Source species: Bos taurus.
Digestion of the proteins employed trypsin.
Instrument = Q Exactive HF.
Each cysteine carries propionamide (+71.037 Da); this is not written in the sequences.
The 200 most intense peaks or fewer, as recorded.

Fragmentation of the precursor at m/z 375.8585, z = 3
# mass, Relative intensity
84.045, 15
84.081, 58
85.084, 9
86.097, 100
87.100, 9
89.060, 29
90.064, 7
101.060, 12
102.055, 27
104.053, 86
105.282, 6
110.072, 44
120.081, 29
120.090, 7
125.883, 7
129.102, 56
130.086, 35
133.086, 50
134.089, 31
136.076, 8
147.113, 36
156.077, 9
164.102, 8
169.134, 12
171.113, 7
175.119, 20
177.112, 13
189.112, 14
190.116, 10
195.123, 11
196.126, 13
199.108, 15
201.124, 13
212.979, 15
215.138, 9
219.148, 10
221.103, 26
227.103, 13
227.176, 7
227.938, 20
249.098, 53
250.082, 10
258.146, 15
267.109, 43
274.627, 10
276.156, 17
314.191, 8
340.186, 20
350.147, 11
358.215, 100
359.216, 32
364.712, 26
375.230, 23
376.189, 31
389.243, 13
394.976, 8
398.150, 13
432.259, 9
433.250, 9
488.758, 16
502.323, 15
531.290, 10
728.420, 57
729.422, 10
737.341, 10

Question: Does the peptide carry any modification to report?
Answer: No reportable modification.

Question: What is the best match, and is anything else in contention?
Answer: MEHPELLEK, probability 99%

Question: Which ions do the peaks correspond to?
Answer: y1 at 147.11; y2 at 276.16; y3 at 389.24; y3++ at 195.12; y4 at 502.32; y6 at 728.42; y6++ at 364.71; y7++ at 433.25; b3 at 398.15; b6 at 737.34; y1-H2O at 129.10; y1-NH3 at 130.09; y2-H2O at 258.15; y8-H2O++ at 488.76; int(PEL) at 340.19; immonium E-H2O at 84.05; immonium K-NH3 at 84.08; immonium L/I at 86.10; immonium E at 102.06; immonium M at 104.05; immonium H at 110.07; immonium K-NH3 iso1 at 85.08; immonium L/I iso1 at 87.10; y6 iso1 at 729.42

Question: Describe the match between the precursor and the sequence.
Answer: Since the calculated m/z is 375.8585, the error works out to +0.1 ppm.

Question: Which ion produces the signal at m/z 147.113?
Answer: m/z 147.113: y1, the last residue (K), charge 1+.